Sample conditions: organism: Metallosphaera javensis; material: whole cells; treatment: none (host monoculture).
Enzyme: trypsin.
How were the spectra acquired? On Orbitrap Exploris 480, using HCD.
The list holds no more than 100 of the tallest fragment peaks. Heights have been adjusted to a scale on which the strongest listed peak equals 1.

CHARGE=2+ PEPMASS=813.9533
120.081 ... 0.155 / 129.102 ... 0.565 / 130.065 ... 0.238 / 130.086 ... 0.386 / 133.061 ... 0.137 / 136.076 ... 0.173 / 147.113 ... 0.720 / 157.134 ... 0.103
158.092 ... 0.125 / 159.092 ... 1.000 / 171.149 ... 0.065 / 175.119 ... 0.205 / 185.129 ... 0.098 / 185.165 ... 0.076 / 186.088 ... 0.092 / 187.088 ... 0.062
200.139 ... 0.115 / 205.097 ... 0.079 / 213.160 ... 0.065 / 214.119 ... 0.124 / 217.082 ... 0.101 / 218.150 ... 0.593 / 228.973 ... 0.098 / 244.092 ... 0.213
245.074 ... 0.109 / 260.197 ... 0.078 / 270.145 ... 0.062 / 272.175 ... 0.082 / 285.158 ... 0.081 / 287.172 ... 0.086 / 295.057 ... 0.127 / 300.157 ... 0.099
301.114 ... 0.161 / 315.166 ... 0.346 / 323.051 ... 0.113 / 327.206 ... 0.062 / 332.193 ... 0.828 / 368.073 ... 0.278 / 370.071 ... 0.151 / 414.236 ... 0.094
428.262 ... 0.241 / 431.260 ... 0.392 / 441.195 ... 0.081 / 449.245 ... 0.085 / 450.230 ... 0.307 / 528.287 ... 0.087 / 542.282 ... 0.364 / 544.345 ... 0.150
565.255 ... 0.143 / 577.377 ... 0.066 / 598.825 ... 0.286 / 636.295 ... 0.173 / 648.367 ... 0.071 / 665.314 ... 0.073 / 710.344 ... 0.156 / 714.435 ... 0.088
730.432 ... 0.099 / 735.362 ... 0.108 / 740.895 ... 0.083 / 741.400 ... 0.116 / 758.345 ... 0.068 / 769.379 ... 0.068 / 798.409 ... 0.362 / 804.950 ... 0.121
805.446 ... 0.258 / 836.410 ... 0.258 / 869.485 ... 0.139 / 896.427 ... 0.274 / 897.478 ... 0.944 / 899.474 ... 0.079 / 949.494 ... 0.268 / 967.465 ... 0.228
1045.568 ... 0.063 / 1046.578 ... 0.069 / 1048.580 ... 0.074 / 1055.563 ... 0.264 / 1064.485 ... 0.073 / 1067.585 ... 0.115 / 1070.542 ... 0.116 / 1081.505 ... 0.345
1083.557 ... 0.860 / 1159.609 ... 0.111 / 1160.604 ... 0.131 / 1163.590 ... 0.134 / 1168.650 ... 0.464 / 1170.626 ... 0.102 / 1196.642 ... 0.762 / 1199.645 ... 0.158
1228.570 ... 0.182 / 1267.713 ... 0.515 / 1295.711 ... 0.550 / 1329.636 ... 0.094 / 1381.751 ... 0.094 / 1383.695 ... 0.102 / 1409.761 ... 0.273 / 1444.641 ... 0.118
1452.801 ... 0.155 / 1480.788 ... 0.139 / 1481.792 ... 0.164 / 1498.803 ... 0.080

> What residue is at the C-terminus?
Lysine (K).

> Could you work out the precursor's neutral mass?
1625.892 Da; that is (m/z − 1.00728) times 2.

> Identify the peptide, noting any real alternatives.
1. GTIRPGSEVWLVNAK, probability 0.99

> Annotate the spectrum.
129.10,y1-H2O
130.09,y1-NH3
147.11,y1
158.09,int NA-CO
159.09,imm W
185.17,int LV-CO
186.09,int NA
200.14,y2-H2O
213.16,int LV
214.12,int VN
217.08,int SE
218.15,y2
285.16,int VNA
315.17,y3-NH3
327.21,int LVN
332.19,y3
414.24,y4-NH3
428.26,b4
431.26,y4
449.25,b9^2+
542.28,b10^2+
544.35,y5
598.83,b11^2+
740.90,b14^2+
741.40,b14^2+ iso1
798.41,b8
804.95,precursor-H2O^2+
805.45,precursor-NH3^2+
869.49,a9
897.48,b9
1045.57,y9
1046.58,y9 iso1
1055.56,a10
1083.56,b10
1168.65,a11
1196.64,b11
1199.65,y11
1267.71,a12
1295.71,b12
1381.75,a13
1409.76,b13
1452.80,a14
1480.79,b14
1481.79,b14 iso1